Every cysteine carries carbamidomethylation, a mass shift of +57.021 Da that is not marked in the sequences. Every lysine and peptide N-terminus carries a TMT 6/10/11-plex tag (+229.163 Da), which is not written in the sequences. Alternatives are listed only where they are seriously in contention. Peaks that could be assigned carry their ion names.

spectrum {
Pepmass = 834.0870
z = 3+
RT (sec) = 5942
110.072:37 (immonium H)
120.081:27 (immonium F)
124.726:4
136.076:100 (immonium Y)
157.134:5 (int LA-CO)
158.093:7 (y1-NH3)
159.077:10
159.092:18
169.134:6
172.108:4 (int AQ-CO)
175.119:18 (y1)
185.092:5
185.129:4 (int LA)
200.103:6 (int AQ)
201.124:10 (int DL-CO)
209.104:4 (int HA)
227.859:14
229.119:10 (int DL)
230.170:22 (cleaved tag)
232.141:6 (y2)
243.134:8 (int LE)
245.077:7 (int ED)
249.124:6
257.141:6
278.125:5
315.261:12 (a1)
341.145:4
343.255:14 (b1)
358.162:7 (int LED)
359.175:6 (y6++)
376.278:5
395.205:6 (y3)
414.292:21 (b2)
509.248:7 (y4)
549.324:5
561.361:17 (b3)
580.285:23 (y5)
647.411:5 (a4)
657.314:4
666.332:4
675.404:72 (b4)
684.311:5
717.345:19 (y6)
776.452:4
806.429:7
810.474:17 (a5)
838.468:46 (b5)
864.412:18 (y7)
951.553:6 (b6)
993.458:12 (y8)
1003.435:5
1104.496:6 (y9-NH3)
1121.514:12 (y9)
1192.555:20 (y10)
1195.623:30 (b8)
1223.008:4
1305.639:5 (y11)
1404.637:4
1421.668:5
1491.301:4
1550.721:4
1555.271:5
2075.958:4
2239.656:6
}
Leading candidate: LAFNYLEDLAQEFHANYGR (secure, 99%)
PTMs: only the fixed ones | Calculated monoisotopic mass: 2499.2386 Da | Precursor mass error: +0.2 ppm | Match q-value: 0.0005 | Neutral mass: 2499.239 Da

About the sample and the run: The sample material stems from Drosophila melanogaster. Protein cleavage by trypsin. Fragmentation method: HCD.